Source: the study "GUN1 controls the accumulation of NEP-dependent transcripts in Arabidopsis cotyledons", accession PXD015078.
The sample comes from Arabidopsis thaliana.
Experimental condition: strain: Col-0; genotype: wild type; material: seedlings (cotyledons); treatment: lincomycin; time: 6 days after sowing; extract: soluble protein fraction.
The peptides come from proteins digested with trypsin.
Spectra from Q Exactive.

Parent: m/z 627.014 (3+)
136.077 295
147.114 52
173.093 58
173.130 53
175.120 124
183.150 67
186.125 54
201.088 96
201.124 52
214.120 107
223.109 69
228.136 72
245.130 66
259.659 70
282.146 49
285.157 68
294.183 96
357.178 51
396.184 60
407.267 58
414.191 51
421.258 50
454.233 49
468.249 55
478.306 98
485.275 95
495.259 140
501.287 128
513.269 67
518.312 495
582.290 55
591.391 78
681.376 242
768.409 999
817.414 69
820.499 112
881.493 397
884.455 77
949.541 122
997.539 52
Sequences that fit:
#1 INEPISYIETQIALFK (confidence 0.99)
Modified residues: none; Molecular formula: C88H139N19O26; Bond coverage: 11 of 15; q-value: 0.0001; Precursor neutral mass: 1878.020 Da; Residues the ladder does not order: I1-N2, I5-Y7, T10-Q11
Labelled peaks: 136.077 imm(Y); 147.114 y1; 228.136 b2; 294.183 y2; 357.178 b3; 407.267 y3; 454.233 b4; 478.306 y4; 591.391 y5; 817.414 b7; 820.499 y7; 949.541 y8
Probable co-eluting peptide: EAVNVSLGNLLSYPFVR (3+), giving 175.120 y1; 201.088 b2; 421.258 y3; 513.269 b5; 518.312 y4; 681.376 y5; 768.409 y6; 881.493 y7; 884.455 b9; 997.539 b10